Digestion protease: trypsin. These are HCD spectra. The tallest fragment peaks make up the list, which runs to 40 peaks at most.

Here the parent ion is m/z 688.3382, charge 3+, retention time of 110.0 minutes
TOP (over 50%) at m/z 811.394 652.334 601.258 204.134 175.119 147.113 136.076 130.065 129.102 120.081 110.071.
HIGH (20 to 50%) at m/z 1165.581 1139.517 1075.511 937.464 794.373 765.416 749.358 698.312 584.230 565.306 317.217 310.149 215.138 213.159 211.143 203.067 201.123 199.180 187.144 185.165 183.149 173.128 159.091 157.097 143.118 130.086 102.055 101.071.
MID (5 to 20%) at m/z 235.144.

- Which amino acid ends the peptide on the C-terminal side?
  Lysine (K)

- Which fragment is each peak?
  147.11 y1 +K | 204.13 y2 +G | 317.22 y3 +I | 565.31 y5 +TM(+15.99) | 652.33 y6 +S | 765.42 y7 +L | 937.46 y9 +GD | 1139.52 y11 +SD | 157.10 b2 +VG | 601.26 b6 | 698.31 b7 +P | 811.39 b8 +L | 130.09 y1-NH3 | 584.23 b6-NH3 | 794.37 b8-NH3 | 129.10 a2 | 173.13 internal LS-CO | 183.15 internal PL-CO | 201.12 internal LS | 203.07 internal DS | 211.14 internal PL | 101.07 Imm-Q

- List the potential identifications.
  VGDSQNPLLSDGDLSTM(+15.99)IGK (prob. 0.99)

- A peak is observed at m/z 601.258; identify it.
  Peak at m/z 601.258, assigned b6: the first 6 residues (VGDSQN), charge 1+.

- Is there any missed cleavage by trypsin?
  No site was missed.

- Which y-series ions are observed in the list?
  y1, y2, y3, y5, y6, y7, y9 and y11.

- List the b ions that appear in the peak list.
  b2, b6, b7 and b8.